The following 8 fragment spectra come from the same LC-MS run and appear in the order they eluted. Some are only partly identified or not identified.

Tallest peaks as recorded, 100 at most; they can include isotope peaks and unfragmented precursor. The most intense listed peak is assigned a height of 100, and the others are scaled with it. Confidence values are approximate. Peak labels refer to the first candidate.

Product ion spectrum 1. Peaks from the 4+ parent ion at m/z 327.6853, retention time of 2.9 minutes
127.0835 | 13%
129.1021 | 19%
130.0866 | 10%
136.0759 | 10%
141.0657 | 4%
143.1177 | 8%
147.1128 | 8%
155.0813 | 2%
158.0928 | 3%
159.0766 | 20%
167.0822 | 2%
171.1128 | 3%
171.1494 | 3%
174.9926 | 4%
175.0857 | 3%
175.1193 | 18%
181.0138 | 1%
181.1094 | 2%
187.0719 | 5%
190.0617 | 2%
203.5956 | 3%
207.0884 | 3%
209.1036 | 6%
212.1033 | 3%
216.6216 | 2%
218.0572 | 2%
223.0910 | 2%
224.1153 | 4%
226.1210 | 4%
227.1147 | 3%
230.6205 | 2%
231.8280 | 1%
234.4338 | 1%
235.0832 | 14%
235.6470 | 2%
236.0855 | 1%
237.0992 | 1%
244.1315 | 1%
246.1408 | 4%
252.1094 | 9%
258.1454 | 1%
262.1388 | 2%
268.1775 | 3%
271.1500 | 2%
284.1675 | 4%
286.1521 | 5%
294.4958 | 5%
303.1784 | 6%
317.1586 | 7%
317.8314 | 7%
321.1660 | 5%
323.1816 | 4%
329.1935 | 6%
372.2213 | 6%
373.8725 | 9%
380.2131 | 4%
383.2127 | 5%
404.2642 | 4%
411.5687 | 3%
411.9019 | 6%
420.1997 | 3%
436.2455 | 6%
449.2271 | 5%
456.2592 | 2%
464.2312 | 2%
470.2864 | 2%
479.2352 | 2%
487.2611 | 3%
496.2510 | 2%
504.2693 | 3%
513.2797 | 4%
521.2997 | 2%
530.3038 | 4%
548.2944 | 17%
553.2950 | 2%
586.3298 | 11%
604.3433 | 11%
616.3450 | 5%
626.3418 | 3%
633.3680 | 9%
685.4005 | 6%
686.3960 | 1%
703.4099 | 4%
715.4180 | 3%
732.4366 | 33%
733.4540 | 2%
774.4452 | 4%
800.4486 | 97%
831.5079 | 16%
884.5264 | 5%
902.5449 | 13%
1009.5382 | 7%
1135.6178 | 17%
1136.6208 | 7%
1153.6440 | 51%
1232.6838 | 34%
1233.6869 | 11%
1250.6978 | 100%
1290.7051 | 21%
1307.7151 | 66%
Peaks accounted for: 147.1128 y1, 262.1388 y2, 633.3680 y5, 732.4366 y6, 831.5079 y7, 902.5449 y8, 1153.6440 y10, 1250.6978 y11, 155.0813 b2, 203.5956 b4++, 129.1021 y1-H2O, 130.0866 y1-NH3, 244.1315 y2-H2O, 372.2213 y3-H2O, 616.3450 y5-NH3, 884.5264 y8-H2O, 1232.6838 y11-H2O, 323.1816 parent-H2O++++, 1307.7151 parent, 420.1997 internal PNHA, 487.2611 internal SRKD, 1233.6869 y11-H2O 13C
Peptide: GPNHAVVSRKDK - 99%
Modified residues: none
Elemental formula: C55H94N20O17
Matched intensity: 45%

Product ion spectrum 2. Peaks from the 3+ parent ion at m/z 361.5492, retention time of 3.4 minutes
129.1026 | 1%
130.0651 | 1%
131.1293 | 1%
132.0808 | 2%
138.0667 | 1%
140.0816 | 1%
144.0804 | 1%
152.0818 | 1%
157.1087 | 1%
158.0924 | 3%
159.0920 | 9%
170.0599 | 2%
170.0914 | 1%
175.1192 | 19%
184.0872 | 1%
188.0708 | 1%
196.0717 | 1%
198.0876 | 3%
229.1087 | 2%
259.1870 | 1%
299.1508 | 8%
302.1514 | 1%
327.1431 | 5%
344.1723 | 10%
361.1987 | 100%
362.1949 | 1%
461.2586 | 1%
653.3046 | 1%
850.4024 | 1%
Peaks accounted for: -
Peptide: no confident match

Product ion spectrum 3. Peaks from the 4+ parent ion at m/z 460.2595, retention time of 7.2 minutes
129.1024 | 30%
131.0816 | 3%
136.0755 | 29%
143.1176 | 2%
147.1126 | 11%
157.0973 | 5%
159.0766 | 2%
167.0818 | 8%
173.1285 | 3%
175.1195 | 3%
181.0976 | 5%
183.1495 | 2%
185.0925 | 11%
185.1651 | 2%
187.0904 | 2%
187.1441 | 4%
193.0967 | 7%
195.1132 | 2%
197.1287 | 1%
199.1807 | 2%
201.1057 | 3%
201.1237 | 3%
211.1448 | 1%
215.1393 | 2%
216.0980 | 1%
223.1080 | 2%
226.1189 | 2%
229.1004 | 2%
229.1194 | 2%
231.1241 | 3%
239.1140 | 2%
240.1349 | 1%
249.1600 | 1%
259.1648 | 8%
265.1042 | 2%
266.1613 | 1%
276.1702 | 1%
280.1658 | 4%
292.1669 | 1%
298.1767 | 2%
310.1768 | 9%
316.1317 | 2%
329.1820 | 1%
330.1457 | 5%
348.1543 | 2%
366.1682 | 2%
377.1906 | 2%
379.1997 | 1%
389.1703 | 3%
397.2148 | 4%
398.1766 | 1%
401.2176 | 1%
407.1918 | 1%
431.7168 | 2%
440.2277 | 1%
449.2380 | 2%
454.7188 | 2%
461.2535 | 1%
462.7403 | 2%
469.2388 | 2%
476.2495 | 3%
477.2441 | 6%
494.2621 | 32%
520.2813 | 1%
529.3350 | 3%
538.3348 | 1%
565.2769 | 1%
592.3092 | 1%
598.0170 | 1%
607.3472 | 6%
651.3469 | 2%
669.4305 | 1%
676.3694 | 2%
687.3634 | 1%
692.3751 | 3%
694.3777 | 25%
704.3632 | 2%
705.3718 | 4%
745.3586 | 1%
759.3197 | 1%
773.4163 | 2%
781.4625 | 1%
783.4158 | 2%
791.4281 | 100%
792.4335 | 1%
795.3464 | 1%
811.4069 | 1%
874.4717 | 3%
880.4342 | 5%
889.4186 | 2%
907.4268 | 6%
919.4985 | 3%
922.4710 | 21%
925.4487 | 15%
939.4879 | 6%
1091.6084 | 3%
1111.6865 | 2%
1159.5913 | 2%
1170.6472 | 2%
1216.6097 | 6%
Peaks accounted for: -
Peptide: no confident match

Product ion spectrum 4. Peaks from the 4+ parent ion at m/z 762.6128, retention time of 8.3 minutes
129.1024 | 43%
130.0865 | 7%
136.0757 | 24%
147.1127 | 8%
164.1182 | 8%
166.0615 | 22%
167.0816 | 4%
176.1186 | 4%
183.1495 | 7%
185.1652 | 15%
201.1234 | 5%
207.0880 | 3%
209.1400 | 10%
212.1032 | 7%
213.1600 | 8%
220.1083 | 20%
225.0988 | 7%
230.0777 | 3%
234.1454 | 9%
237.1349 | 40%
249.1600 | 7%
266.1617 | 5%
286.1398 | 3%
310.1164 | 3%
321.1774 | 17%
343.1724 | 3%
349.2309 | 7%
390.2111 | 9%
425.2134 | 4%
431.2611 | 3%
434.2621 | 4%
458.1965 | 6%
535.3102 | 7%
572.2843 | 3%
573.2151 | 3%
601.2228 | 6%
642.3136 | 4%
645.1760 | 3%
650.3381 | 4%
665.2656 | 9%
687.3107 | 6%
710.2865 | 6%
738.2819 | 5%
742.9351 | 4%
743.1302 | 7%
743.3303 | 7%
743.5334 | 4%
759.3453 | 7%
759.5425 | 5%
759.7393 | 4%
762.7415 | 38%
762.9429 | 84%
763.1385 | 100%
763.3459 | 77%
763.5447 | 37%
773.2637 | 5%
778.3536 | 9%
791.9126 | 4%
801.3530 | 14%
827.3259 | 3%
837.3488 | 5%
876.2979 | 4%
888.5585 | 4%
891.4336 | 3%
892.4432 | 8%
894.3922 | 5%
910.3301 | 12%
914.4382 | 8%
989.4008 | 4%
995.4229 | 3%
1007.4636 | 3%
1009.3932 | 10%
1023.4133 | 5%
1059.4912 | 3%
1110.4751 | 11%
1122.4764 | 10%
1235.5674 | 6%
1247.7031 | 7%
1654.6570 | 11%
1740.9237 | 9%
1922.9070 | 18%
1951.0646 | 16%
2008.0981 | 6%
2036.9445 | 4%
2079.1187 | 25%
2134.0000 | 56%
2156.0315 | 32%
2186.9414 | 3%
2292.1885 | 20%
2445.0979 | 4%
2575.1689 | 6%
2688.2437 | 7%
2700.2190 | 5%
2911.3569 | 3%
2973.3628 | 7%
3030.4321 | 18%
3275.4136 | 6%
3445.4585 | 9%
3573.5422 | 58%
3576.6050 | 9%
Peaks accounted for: 390.2111 y3, 665.2656 y6, 778.3536 y7, 891.4336 y8, 1922.9070 y16, 2036.9445 y17, 2134.0000 y18, 225.0988 b2, 425.2134 b4, 572.2843 b5, 687.3107 b6, 801.3530 b7, 914.4382 b8, 207.0880 b2-H2O, 136.0757 imm(Y)
Peptide: HSTVFDNLPNPEDRKNYELLCGDNTR - 90%
Modified residues: none
Elemental formula: C129H199N39O45S
Matched intensity: 14%

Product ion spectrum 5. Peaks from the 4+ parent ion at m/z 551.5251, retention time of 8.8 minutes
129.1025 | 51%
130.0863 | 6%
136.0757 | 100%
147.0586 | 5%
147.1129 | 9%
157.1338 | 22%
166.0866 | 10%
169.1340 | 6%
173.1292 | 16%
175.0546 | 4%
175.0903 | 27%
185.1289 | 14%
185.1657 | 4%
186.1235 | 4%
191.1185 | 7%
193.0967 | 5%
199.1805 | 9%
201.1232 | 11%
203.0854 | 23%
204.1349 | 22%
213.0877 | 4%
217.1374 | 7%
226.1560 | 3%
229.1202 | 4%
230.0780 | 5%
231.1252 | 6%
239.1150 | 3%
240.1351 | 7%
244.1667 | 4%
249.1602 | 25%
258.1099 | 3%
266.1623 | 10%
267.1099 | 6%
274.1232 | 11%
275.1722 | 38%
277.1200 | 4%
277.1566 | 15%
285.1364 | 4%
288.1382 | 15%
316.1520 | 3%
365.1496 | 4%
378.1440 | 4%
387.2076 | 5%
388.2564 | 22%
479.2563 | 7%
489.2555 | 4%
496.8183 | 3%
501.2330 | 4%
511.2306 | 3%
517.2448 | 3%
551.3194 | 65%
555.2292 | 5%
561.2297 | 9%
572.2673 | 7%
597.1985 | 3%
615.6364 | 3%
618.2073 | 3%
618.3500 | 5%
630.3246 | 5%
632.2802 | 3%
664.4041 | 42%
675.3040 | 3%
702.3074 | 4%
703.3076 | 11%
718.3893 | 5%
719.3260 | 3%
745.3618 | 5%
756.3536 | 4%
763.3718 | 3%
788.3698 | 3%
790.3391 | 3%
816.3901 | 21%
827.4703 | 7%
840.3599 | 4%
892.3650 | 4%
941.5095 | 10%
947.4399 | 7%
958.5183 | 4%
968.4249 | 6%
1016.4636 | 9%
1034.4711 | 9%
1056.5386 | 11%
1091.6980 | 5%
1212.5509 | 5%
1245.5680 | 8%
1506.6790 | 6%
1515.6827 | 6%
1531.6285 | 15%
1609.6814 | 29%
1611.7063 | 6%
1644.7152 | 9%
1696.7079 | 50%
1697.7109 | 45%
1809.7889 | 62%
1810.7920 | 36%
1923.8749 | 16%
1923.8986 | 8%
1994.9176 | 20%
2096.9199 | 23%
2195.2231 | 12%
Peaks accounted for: 147.1129 y1, 204.1349 y2, 275.1722 y3, 388.2564 y4, 664.4041 y6, 827.4703 y7, 941.5095 y9, 1056.5386 y10, 630.3246 b6, 745.3618 b7, 816.3901 b8, 947.4399 b9, 1034.4711 b10, 129.1025 y1-H2O, 130.0863 y1-NH3, 186.1235 y2-H2O, 1016.4636 b10-H2O, 1245.5680 b12-NH3, 217.1374 a2, 230.0780 internal DGG, 258.1099 internal GEA, 316.1520 internal SLD, 136.0757 imm(Y)
Peptide: IMKGEADAMSLDGGYLYIAGK - 99%
Modified residues: none
Elemental formula: C97H155N23O31S2
Matched intensity: 33%

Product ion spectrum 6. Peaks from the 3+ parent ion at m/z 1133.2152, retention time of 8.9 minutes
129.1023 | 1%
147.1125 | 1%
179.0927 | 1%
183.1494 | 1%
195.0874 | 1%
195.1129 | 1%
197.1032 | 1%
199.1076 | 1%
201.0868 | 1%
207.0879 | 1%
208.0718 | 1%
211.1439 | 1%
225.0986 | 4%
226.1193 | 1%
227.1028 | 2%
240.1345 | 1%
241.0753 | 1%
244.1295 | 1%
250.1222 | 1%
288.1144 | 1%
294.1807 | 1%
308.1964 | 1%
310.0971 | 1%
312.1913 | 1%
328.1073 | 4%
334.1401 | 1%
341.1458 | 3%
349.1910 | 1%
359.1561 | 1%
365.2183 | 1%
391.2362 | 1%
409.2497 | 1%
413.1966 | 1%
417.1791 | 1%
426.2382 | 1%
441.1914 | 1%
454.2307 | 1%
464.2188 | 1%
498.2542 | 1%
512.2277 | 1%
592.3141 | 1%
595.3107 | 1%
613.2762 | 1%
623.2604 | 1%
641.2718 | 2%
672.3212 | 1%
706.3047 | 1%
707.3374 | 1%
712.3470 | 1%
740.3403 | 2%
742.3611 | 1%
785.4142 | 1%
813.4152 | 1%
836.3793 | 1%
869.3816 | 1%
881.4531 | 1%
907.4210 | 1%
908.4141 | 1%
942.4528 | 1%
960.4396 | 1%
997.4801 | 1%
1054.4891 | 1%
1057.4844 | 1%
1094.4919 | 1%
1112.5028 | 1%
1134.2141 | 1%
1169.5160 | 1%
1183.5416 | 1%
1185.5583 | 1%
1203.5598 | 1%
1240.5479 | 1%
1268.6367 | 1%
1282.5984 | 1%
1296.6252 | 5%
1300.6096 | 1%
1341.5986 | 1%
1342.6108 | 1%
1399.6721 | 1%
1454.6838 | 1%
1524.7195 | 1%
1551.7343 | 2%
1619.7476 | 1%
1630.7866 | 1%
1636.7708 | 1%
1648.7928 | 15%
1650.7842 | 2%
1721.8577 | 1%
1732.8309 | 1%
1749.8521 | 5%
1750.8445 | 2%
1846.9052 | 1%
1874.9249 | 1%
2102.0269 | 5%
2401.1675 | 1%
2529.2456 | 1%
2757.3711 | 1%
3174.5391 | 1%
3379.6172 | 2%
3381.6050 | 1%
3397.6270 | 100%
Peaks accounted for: 147.1125 y1, 250.1222 y2, 349.1910 y3, 464.2188 y4, 592.3141 y5, 707.3374 y6, 836.3793 y7, 907.4210 y8, 1054.4891 y9, 1169.5160 y10, 1240.5479 y11, 1341.5986 y12, 1454.6838 y13, 1551.7343 y14, 1648.7928 y15, 2102.0269 y19, 2401.1675 y22, 2529.2456 y23, 2757.3711 y25, 225.0986 b2, 328.1073 b3, 441.1914 b4, 512.2277 b5, 641.2718 b6, 740.3403 b7, 869.3816 b8, 997.4801 b9, 1112.5028 b10, 1183.5416 b11, 1296.6252 b12, 1636.7708 b15, 1749.8521 b16, 1846.9052 b17, 129.1023 y1-H2O, 1630.7866 y15-H2O, 207.0879 b2-H2O, 310.0971 b3-H2O, 623.2604 b6-H2O, 1094.4919 b10-H2O, 1619.7476 b15-NH3, 1732.8309 b16-NH3, 197.1032 a2, 413.1966 a4, 613.2762 a6, 712.3470 a7, 1268.6367 a12, 1721.8577 a16, 3397.6270 parent, 294.1807 internal PLT-H2O, 308.1964 internal LPP, 312.1913 internal PLT, 334.1401 internal ADF, 341.1458 internal PEN, 359.1561 internal DKD, 417.1791 internal CIAE, 454.2307 internal IPEN, 498.2542 internal PLTAD, 595.3107 internal PPLTAD, 1342.6108 y12 13C, 1750.8445 b16 13C
Peptide: SHCIAEVEKDAIPENLPPLTADFAEDKDVCK - 90%
Modified residues: none
Elemental formula: C147H233N37O51S2
Matched intensity: 89%

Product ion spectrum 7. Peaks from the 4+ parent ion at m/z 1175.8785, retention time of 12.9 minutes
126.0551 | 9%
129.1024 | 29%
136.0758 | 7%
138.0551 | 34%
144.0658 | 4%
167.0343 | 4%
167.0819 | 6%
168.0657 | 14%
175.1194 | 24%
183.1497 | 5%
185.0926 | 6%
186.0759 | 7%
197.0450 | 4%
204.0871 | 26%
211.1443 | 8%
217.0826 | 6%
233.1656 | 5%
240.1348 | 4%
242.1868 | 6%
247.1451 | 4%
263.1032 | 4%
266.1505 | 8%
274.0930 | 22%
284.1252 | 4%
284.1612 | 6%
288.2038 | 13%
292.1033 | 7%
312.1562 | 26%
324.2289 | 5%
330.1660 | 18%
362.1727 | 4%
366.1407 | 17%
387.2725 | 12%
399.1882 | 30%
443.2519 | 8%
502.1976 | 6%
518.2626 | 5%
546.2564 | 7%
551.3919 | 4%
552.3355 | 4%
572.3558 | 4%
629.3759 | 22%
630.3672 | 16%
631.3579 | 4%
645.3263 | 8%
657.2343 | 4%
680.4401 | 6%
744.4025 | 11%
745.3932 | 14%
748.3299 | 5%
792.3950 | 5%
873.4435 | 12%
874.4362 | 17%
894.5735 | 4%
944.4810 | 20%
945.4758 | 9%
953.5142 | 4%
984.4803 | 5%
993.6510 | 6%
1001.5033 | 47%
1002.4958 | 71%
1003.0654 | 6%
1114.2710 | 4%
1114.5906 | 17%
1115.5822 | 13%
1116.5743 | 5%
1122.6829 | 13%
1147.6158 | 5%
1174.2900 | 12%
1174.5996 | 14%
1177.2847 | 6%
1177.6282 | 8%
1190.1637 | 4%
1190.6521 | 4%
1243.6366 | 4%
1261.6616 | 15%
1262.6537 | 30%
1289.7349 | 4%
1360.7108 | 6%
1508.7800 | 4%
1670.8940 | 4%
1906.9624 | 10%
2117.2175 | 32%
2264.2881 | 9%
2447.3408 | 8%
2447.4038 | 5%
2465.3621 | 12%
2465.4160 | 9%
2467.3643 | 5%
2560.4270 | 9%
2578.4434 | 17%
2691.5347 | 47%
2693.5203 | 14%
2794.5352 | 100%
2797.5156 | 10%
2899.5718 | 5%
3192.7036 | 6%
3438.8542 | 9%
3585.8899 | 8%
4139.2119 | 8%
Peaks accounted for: -
Peptide: unknown

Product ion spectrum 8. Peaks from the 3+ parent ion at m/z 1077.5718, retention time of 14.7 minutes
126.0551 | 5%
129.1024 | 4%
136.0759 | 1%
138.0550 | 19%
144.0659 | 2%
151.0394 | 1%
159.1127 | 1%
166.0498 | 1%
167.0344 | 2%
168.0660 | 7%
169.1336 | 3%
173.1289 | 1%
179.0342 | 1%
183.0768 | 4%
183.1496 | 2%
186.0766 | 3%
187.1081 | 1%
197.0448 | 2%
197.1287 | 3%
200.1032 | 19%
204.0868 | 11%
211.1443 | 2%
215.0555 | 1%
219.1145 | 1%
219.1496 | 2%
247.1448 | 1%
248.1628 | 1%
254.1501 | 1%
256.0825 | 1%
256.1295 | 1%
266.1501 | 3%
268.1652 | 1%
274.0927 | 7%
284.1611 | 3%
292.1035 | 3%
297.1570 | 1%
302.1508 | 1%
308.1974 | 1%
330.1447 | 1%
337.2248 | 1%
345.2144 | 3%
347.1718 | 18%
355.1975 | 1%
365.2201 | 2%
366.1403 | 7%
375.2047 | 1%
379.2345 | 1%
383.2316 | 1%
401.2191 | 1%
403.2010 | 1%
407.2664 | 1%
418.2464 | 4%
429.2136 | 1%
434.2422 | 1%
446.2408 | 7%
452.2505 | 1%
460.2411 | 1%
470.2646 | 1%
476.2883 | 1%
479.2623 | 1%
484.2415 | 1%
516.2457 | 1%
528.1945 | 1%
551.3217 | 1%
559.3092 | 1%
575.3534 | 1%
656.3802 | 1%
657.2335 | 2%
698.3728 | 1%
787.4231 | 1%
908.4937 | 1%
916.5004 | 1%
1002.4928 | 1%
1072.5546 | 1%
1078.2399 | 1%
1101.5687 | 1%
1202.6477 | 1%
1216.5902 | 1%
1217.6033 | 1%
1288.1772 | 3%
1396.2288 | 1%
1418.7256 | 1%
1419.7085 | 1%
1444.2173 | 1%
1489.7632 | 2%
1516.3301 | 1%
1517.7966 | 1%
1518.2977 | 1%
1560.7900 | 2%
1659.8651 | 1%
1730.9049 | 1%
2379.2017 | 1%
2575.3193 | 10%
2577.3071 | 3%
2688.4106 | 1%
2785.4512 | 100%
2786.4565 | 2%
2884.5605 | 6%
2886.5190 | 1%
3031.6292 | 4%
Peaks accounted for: 248.1628 y2, 345.2144 y3, 460.2411 y4, 559.3092 y5, 787.4231 y7, 1202.6477 y11, 1418.7256 y13, 1489.7632 y14, 1560.7900 y15, 1659.8651 y16, 1730.9049 y17, 2379.2017 y23, 2575.3193 y25, 1288.1772 y25++, 2688.4106 y26, 2785.4512 y27, 2884.5605 y28, 3031.6292 y29, 1516.3301 y29++, 200.1032 b2, 347.1718 b3, 446.2408 b4, 656.3802 b6, 2886.5190 b28, 129.1024 y1-H2O, 183.0768 b2-NH3, 330.1447 b3-NH3, 429.2136 b4-NH3, 418.2464 a4, 159.1127 internal VS-CO, 169.1336 internal VP-CO, 183.1496 internal PL-CO, 187.1081 internal VS, 197.1287 internal VP, 211.1443 internal PL, 219.1145 internal FA, 219.1496 internal FV-CO, 247.1448 internal FV, 266.1501 internal PVS-H2O, 284.1611 internal PVS, 308.1974 internal PLP, 375.2047 internal QFV, 383.2316 internal PVSV, 407.2664 internal VPLP, 470.2646 internal PVSVS, 2786.4565 y27 13C
Peptide: AQFVPLPVSVSVEFAVAATDCIAKEVVDPTK - 90%
Modified residues: none
Elemental formula: C147H236N34O45S
Matched intensity: 70%

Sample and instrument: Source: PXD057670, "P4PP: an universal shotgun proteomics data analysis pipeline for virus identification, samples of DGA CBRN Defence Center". A shotgun proteomics data analysis pipeline and database were developed to identify human-infectious virus species from proteomic data. For evaluation, supernatants of Vero cell cultures infected with three Togaviridae (Rio Negro, Sindbis and Pixuna virus) and a negative sample were analysed. Sample details: strain: Vero; material: cell culture supernatant; extract: SP3 bead-based trypsin digest. Proteins were digested with trypsin. The instrument used was Q Exactive.